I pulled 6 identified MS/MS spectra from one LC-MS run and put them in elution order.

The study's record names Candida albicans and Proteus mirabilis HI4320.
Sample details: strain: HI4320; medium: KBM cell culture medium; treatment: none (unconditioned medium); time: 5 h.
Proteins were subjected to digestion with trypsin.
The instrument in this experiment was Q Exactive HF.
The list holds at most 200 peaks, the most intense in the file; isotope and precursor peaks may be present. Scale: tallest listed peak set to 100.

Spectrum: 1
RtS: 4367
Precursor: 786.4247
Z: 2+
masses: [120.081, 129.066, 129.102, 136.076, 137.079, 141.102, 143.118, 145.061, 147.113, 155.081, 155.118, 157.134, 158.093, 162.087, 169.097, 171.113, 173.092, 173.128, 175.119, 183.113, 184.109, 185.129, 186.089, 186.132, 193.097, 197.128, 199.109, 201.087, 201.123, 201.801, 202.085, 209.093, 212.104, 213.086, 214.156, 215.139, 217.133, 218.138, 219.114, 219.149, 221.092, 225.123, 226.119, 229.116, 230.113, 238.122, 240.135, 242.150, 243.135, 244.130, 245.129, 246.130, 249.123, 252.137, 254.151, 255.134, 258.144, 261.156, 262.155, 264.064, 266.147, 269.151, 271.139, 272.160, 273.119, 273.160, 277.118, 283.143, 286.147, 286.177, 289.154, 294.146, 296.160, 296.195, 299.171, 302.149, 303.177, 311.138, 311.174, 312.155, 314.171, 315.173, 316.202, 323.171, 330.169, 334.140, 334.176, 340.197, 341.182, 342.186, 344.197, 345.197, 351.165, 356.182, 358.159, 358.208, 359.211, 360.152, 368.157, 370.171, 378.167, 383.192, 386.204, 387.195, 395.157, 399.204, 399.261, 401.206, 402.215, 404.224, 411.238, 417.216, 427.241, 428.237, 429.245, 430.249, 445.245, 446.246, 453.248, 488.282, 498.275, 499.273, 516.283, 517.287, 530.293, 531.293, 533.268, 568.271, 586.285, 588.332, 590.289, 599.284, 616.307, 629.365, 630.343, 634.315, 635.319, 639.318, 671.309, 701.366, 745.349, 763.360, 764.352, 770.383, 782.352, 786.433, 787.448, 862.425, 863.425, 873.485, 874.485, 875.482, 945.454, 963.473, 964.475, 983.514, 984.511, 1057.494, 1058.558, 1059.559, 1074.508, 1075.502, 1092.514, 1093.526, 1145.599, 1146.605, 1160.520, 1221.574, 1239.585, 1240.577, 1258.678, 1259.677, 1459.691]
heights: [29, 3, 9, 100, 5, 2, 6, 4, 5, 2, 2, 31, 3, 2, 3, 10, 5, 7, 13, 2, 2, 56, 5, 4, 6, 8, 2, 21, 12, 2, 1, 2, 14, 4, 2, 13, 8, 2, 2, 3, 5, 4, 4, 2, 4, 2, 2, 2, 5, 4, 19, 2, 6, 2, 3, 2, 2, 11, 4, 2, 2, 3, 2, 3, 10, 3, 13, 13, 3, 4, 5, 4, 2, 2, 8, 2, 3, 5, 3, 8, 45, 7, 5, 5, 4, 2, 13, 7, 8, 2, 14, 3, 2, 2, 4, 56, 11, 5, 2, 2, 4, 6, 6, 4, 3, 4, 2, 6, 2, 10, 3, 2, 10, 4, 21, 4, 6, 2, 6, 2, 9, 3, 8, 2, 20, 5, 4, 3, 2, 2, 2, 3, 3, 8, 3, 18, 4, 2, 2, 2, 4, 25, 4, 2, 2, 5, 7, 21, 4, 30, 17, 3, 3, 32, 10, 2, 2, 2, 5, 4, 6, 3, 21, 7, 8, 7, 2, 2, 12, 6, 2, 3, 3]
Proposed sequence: IAELSGQPFVTAPNK
Estimated confidence: 0.99
Backbone bonds with an ion: 11 of 14 | Organism: Proteus mirabilis | Residues the ladder does not order: I1-A2, G6-Q7, P8-F9
Identified fragments:
- y1, 147.113
- y2, 261.156
- y3, 358.208
- y4, 429.245
- y5, 530.293
- y6, 629.365
- y8, 873.485
- y10, 1058.558
- y11, 1145.599
- y12, 1258.678
- b2, 185.129
- b3, 314.171
- y1-H2O, 129.102
- y2-NH3, 244.130
- y3-H2O, 340.197
- y3-NH3, 341.182
- y4-H2O, 411.238
- y8-H2O++, 428.237
- y9-NH3, 984.511
- b3-H2O, 296.160
- a2, 157.134
- a3, 286.177
- int LSG-H2O, 240.135
- int VTA-H2O, 254.151
- int LSG, 258.144
- int VTA, 272.160
- int SGQ, 273.119
- int ELS-H2O, 312.155
- int ELS, 330.169
- int PFV, 344.197
- int SGQP, 370.171
- int LSGQ, 386.204
- int AELS, 401.206
- int PFVT, 445.245
- int PFVTA, 516.283
- immonium F, 120.081
- b2 M+1, 186.132
- b3 M+1, 315.173
- y3-NH3 M+1, 342.186
- int PFV M+1, 345.197
- y3 M+1, 359.211
- y4 M+1, 430.249
- int PFVT M+1, 446.246
- int PFVTA M+1, 517.287
- y5 M+1, 531.293
- y8 M+1, 874.485
- y8 M+2, 875.482
- y10 M+1, 1059.559
- y11 M+1, 1146.605
- y12 M+1, 1259.677

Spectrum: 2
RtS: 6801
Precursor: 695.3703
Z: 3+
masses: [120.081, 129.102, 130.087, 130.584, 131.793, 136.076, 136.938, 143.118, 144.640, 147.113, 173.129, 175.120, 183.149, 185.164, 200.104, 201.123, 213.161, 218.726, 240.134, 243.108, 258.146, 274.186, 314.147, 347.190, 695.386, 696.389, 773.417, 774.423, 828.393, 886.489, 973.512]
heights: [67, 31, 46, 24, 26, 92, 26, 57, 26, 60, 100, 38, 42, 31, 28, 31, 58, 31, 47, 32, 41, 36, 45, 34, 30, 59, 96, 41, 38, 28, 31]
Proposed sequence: VPGSQGTGSGLGLSIAQNLAEK
Estimated confidence: 0.90
Backbone bonds with an ion: 6 of 21 | Organism: Proteus mirabilis | Residues the ladder does not order: V1-G10, L11-L13, A16-L19, A20-E21
Identified fragments:
- y1, 147.113
- y3, 347.190
- y7, 773.417
- y8, 886.489
- y9, 973.512
- b10, 828.393
- y1-H2O, 129.102
- y1-NH3, 130.087
- y2-H2O, 258.146
- int AQN, 314.147
- y7 M+1, 774.423

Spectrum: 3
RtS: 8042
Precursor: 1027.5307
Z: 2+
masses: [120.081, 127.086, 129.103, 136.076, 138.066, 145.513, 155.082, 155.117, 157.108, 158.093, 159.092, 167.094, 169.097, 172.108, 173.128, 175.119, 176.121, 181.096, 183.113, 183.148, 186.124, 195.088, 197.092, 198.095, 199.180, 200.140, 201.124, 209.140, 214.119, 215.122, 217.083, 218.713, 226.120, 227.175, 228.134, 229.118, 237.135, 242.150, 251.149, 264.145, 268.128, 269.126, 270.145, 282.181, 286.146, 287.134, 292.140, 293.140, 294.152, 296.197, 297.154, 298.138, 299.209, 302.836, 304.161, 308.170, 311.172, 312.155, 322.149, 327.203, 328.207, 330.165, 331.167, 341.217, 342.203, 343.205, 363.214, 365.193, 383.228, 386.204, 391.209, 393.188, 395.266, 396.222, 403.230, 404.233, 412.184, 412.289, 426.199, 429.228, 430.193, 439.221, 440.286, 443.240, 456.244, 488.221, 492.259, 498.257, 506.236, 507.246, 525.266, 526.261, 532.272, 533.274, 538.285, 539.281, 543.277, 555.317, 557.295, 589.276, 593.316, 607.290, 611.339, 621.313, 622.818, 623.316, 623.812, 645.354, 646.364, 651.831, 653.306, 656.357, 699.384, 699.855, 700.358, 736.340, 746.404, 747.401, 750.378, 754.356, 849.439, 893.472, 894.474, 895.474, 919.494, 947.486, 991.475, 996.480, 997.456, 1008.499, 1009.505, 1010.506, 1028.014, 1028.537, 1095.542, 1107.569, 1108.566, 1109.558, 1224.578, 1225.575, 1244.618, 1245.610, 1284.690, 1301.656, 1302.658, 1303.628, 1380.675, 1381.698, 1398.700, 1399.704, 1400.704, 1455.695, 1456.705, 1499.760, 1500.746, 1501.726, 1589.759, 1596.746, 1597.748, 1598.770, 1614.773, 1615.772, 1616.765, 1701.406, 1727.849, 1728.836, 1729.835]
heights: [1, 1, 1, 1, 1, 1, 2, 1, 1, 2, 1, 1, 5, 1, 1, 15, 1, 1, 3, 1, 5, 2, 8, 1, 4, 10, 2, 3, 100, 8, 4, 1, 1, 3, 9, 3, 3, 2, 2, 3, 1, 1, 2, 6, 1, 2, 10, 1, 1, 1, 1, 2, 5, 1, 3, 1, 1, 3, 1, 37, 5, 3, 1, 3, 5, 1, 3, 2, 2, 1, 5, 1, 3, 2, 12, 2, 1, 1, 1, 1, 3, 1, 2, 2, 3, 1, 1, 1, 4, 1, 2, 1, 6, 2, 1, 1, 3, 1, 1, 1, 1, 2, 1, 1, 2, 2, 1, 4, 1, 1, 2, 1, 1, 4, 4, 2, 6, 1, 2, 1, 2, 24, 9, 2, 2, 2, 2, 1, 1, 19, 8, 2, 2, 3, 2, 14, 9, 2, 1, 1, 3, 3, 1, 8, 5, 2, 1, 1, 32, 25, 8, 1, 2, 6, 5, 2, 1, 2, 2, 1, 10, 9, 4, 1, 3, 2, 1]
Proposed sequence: VNIIDTPGHVDFTIEVER
Estimated confidence: 0.99
Backbone bonds with an ion: 16 of 17 | Organism: Proteus mirabilis | Residues the ladder does not order: V1-N2
Identified fragments:
- y1, 175.119
- y2, 304.161
- y3, 403.230
- y4, 532.272
- y5, 645.354
- y6, 746.404
- y7, 893.472
- y8, 1008.499
- y9, 1107.569
- y10, 1244.618
- y10++, 622.818
- y11, 1301.656
- y12, 1398.700
- y12++, 699.855
- y13, 1499.760
- y13++, 750.378
- y14, 1614.773
- y15, 1727.849
- b2, 214.119
- b3, 327.203
- b4, 440.286
- b5, 555.317
- b6, 656.357
- b9, 947.486
- y1-H2O, 157.108
- y1-NH3, 158.093
- y2-NH3, 287.134
- y3-NH3, 386.204
- y8-NH3, 991.475
- b2-NH3, 197.092
- b5-NH3, 538.285
- a2, 186.124
- a3, 299.209
- a4, 412.289
- a9, 919.494
- int PG-CO, 127.086
- int PG, 155.082
- int GH-CO, 167.094
- int GH, 195.088
- int II-CO, 199.180
- int NI-CO, 200.140
- int ID-CO, 201.124
- int HV-CO, 209.140
- int DT, 217.083
- int II, 227.175
- int NI, 228.134
- int ID, 229.118
- int HV, 237.135
- int PGH, 292.140
- int IDT-H2O, 312.155
- int IDT, 330.165
- int NII, 341.217
- int IID, 342.203
- int PGHV, 391.209
- int TPGH, 393.188
- int NIID, 456.244
- int PGHVD, 506.236
- int PGHVDF, 653.306
- immonium F, 120.081
- y1 M+1, 176.121
- b2-NH3 M+1, 198.095
- b2 M+1, 215.122
- int PGH M+1, 293.140
- b3 M+1, 328.207
- int IDT M+1, 331.167
- int IID M+1, 343.205
- y3 M+1, 404.233
- y4 M+1, 533.274
- y10++ M+1, 623.316
- y10++ M+2, 623.812
- y5 M+1, 646.364
- y12++ M+1, 700.358
- y6 M+1, 747.401
- y7 M+1, 894.474
- y7 M+2, 895.474
- y8 M+1, 1009.505
- y8 M+2, 1010.506
- y9 M+1, 1108.566
- y10 M+1, 1245.610
- y11 M+1, 1302.658
- y12 M+1, 1399.704
- y12 M+2, 1400.704
- y14 M+1, 1615.772
- y14 M+2, 1616.765

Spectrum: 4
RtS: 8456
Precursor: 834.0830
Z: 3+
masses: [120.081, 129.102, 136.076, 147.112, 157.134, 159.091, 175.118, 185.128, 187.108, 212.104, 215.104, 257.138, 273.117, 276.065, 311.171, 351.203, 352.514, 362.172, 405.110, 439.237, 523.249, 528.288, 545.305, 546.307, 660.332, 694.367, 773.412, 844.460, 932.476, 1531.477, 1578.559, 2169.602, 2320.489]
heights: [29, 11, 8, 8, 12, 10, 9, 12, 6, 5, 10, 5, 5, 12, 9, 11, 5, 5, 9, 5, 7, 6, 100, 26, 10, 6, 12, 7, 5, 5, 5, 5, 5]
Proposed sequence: ALANSPNVLLC(+57.02)DEATSALDPATTR
Estimated confidence: 0.90
Backbone bonds with an ion: 6 of 23 | Organism: Proteus mirabilis | Residues the ladder does not order: A1-L2, A3-S16, P20-T23
Identified fragments:
- y1, 175.118
- y5, 545.305
- y6, 660.332
- y7, 773.412
- y8, 844.460
- b2, 185.128
- b5-H2O, 439.237
- a2, 157.134
- int PN, 212.104
- int ANS, 273.117
- int C(+57.02)D, 276.065
- int PNV, 311.171
- int C(+57.02)DE, 405.110
- y5 M+1, 546.307

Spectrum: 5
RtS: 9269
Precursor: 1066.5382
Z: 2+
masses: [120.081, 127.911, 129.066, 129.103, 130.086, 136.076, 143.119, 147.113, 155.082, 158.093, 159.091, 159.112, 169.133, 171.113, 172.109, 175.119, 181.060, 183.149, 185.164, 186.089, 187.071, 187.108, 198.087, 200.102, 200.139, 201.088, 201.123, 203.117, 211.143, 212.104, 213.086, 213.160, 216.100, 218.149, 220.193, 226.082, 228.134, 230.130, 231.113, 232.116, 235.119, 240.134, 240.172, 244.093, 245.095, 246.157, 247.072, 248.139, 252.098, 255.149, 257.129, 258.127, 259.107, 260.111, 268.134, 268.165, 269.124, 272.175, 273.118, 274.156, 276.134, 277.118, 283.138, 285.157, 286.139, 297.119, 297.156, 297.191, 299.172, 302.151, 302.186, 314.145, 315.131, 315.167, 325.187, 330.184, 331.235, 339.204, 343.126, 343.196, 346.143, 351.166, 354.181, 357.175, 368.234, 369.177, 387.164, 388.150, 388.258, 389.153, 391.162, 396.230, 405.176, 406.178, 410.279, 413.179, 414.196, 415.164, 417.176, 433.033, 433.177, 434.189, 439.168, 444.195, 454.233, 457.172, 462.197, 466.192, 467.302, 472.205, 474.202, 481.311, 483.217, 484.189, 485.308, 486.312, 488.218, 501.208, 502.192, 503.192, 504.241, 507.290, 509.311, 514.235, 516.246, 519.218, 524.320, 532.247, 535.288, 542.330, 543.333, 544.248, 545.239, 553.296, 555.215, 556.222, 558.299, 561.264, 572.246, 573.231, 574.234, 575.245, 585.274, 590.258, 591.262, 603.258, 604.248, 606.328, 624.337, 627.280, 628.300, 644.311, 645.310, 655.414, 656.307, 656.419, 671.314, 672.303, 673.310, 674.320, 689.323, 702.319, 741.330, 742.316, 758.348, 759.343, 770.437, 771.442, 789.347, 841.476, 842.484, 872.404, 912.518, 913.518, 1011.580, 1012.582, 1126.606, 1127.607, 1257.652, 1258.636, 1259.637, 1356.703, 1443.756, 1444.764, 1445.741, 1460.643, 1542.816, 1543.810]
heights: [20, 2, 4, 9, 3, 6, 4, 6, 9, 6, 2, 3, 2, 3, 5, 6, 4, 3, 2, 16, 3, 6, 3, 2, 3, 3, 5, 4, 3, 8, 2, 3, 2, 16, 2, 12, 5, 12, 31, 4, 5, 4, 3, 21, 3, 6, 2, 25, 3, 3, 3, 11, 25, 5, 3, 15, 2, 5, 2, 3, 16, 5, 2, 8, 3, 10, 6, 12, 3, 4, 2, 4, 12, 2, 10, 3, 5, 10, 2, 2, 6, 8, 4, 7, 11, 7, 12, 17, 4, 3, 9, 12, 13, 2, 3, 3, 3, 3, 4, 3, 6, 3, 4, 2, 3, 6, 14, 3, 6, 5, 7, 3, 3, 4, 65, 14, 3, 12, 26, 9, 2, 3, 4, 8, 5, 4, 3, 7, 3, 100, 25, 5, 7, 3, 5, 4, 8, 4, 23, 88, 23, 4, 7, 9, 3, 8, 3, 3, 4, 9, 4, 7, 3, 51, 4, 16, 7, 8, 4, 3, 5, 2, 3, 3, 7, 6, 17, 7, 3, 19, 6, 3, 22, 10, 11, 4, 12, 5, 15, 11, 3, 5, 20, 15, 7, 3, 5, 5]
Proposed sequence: QFENAVSVMDVAADIGPGLAK
Estimated confidence: 0.99
Backbone bonds with an ion: 19 of 20 | Organism: Proteus mirabilis | Residues the ladder does not order: Q1-F2
Identified fragments:
- y1, 147.113
- y2, 218.149
- y3, 331.235
- y4, 388.258
- y5, 485.308
- y6, 542.330
- y7, 655.414
- y8, 770.437
- y9, 841.476
- y10, 912.518
- y11, 1011.580
- y12, 1126.606
- y13, 1257.652
- y14, 1356.703
- y15, 1443.756
- y16, 1542.816
- b2, 276.134
- b3, 405.176
- b4, 519.218
- b5, 590.258
- b6, 689.323
- y1-H2O, 129.103
- y1-NH3, 130.086
- y2-H2O, 200.139
- y2-NH3, 201.123
- b2-H2O, 258.127
- b2-NH3, 259.107
- b3-H2O, 387.164
- b3-NH3, 388.150
- b4-H2O, 501.208
- b4-NH3, 502.192
- b5-H2O, 572.246
- b5-NH3, 573.231
- b6-H2O, 671.314
- b6-NH3, 672.303
- b7-H2O, 758.348
- b14-NH3, 1460.643
- a2, 248.139
- int AV-CO, 143.119
- int GP, 155.082
- int NA-CO, 158.093
- int VS-CO, 159.112
- int AV, 171.113
- int NA, 186.089
- int AD, 187.071
- int VS, 187.108
- int GPG, 212.104
- int EN-CO, 216.100
- int EN-H2O, 226.082
- int EN, 244.093
- int IGP, 268.165
- int FE, 277.118
- int NAV, 285.157
- int DVA, 286.139
- int ENA-H2O, 297.119
- int ENA, 315.131
- int IGPG, 325.187
- int PGLA, 339.204
- int VMD, 346.143
- int DVAA, 357.175
- int FEN, 391.162
- int ENAV, 414.196
- int SVMD, 433.177
- int FENA, 462.197
- immonium F, 120.081
- int EN M+1, 245.095
- b2-NH3 M+1, 260.111
- b3-NH3 M+1, 389.153
- b3 M+1, 406.178
- y5 M+1, 486.312
- b4-NH3 M+1, 503.192
- y6 M+1, 543.333
- b5-NH3 M+1, 574.234
- b5 M+1, 591.262
- y7 M+1, 656.419
- b6-NH3 M+1, 673.310
- y8 M+1, 771.442
- y9 M+1, 842.484
- y10 M+1, 913.518
- y11 M+1, 1012.582
- y12 M+1, 1127.607
- y15 M+1, 1444.764
- y16 M+1, 1543.810

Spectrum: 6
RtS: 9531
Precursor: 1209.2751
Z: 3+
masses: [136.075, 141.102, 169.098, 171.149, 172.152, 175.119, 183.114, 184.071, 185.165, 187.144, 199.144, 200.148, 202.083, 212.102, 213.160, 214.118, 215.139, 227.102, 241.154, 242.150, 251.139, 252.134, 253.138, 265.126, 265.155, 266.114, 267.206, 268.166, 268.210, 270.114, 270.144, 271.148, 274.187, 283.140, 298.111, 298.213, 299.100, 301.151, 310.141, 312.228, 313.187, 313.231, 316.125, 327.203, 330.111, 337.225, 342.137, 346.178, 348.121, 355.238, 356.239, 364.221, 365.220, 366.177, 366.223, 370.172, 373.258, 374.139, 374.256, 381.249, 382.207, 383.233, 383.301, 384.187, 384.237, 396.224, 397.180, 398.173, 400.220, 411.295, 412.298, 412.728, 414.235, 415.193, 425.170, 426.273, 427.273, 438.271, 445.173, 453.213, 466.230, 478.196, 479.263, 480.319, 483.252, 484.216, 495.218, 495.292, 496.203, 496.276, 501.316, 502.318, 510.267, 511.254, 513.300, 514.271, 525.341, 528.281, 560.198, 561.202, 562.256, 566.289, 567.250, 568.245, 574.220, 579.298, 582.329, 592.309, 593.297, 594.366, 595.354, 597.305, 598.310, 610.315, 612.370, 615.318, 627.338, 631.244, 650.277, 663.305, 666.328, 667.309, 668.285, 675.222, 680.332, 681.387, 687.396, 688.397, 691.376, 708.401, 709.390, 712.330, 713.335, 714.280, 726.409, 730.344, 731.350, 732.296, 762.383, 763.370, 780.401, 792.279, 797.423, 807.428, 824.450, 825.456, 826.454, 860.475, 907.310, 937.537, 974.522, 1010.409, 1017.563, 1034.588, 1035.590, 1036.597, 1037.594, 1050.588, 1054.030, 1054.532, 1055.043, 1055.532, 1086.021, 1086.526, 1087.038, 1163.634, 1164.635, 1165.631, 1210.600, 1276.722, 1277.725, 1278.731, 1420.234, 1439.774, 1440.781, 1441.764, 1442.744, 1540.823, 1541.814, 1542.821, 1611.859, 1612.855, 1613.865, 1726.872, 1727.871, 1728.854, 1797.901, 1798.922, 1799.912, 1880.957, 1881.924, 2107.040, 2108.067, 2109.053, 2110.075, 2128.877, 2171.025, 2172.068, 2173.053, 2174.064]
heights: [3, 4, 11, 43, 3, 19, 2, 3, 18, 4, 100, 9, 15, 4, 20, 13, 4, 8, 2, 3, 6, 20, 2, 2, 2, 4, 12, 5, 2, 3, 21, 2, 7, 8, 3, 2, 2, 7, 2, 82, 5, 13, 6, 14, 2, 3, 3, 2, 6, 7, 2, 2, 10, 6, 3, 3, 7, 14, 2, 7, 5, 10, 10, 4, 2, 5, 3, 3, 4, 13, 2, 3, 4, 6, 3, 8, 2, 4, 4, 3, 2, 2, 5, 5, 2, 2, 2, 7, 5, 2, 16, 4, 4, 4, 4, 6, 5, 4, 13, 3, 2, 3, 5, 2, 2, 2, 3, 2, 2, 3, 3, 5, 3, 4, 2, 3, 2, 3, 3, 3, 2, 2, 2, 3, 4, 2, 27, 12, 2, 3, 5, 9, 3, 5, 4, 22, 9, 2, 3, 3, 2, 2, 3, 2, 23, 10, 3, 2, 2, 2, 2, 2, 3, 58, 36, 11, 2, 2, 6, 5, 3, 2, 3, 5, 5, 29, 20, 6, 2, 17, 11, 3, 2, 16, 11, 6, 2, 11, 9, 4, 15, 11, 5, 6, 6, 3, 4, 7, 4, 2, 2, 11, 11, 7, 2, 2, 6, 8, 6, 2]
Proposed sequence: VVLVNSNPATIMTDPEM(+15.99)ADATYIEPIHWQVVR
Estimated confidence: 0.90
Also possible: VVLVNSNPATIM(+15.99)TDPEMADATYIEPIHWQVVR 0.10
Backbone bonds with an ion: 22 of 31 | Organism: Proteus mirabilis | Residues the ladder does not order: P8-D14, P15-M17
Identified fragments (first sequence):
- y1, 175.119
- y2, 274.187
- y3, 373.258
- y4, 501.316
- y5, 687.396
- y6, 824.450
- y6++, 412.728
- y7, 937.537
- y8, 1034.588
- y9, 1163.634
- y9++, 582.329
- y10, 1276.722
- y11, 1439.774
- y12, 1540.823
- y13, 1611.859
- y14, 1726.872
- y15, 1797.901
- y18, 2171.025
- y18++, 1086.021
- b2, 199.144
- b3, 312.228
- b4, 411.295
- b5, 525.341
- b6, 612.370
- b7, 726.409
- y6-NH3, 807.428
- y8-NH3, 1017.563
- y13-H2O++, 797.423
- y16-CH4SO, 1880.957
- y18-CH4SO++, 1054.030
- b6-H2O, 594.366
- b6-NH3, 595.354
- b7-H2O, 708.401
- b7-NH3, 709.390
- b18-H2O, 1881.924
- a2, 171.149
- a4, 383.301
- int PA-CO, 141.102
- int PA, 169.098
- int NS-H2O, 184.071
- int VL-CO, 185.165
- int TI-CO, 187.144
- int NS, 202.083
- int NP, 212.102
- int VL, 213.160
- int VN, 214.118
- int TI, 215.139
- int PE, 227.102
- int PAT-H2O, 252.134
- int PAT, 270.144
- int NPA, 283.140
- int NSN-H2O, 298.111
- int VNS, 301.151
- int NSN, 316.125
- int LVN, 327.203
- int MTD-H2O, 330.111
- int TIM, 346.178
- int MTD, 348.121
- int SNPA, 370.172
- int PEM(+15.99), 374.139
- int NPAT, 384.187
- int LVNS, 414.235
- int VNSN, 415.193
- int VLVN, 426.273
- int MTDP, 445.173
- int PATIM, 514.271
- int PEM(+15.99)AD, 560.198
- int PATIMT, 615.318
- immonium Y, 136.075
- a2 M+1, 172.152
- b2 M+1, 200.148
- int PAT-H2O M+1, 253.138
- int PAT M+1, 271.148
- b3 M+1, 313.231
- b4 M+1, 412.298
- int VLVN M+1, 427.273
- y4 M+1, 502.318
- int PEM(+15.99)AD M+1, 561.202
- y5 M+1, 688.397
- y6 M+1, 825.456
- y6 M+2, 826.454
- y8 M+1, 1035.590
- y8 M+2, 1036.597
- y8 M+3, 1037.594
- y18-CH4SO++ M+1, 1054.532
- y18++ M+1, 1086.526
- y18++ M+2, 1087.038
- y9 M+1, 1164.635
- y9 M+2, 1165.631
- y10 M+1, 1277.725
- y10 M+2, 1278.731
- y11 M+1, 1440.781
- y12 M+1, 1541.814
- y12 M+2, 1542.821
- y13 M+1, 1612.855
- y13 M+2, 1613.865
- y14 M+1, 1727.871